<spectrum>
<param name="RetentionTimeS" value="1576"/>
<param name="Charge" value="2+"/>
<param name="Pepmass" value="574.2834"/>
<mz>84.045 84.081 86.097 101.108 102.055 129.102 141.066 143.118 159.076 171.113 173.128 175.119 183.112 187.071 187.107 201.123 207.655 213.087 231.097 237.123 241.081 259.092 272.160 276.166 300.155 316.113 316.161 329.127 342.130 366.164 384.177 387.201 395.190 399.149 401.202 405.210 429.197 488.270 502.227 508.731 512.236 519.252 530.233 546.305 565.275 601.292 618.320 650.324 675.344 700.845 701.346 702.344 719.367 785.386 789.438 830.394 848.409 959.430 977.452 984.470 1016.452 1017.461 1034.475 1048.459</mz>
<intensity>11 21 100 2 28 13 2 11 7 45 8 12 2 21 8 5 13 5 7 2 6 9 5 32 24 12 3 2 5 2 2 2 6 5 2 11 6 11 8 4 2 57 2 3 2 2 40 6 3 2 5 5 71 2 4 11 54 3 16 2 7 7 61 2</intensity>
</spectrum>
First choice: LGEETVNETR
ID confidence: confident
Molecular formula: C46H78N14O20 | Monoisotopic mass: 1146.5517 Da | Error: +0.5 ppm | Explained intensity: 83% | Bonds covered: 9 of 9 | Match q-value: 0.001 | Cleavage: one end was not made by the enzyme | Residues whose order the peaks leave open: none
Fragment ions: 175.12 -> y1 | 276.17 -> y2 | 405.21 -> y3 | 519.25 -> y4 | 618.32 -> y5 | 719.37 -> y6 | 848.41 -> y7 | 977.45 -> y8 | 1034.48 -> y9 | 171.11 -> b2 | 300.16 -> b3 | 429.20 -> b4 | 387.20 -> y3-H2O | 502.23 -> y4-NH3 | 601.29 -> y5-NH3 | 702.34 -> y6-NH3 | 830.39 -> y7-H2O | 508.73 -> y9-H2O^2 | 512.24 -> b5-H2O | 143.12 -> a2 | 272.16 -> a3 | 401.20 -> a4 | 565.28 -> precursor-H2O^2 | 159.08 -> int. GE-CO | 173.13 -> int. TV-CO | 183.11 -> int. TV-H2O | 187.07 -> int. GE | 201.12 -> int. TV | 213.09 -> int. ET-H2O | 231.10 -> int. ET | 241.08 -> int. EE-H2O | 259.09 -> int. EE | 316.11 -> int. GEE | 84.05 -> imm. E-H2O | 86.10 -> imm. L/I | 102.06 -> imm. E

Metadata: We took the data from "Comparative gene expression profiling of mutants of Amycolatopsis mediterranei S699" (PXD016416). Biological source: Amycolatopsis mediterranei S699. Proteome profiling compares wild type Amycolatopsis mediterranei S699 with the mutant DCO#34, which produces 24-desmethylrifamycin B, at 42 h and 96 h of growth to study how rifamycin and its analog are made. A strain that does not produce the analog serves as negative control. Sample details: material: cells. Digestion was done with trypsin. The mass spectrometer used for acquisition was Q Exactive.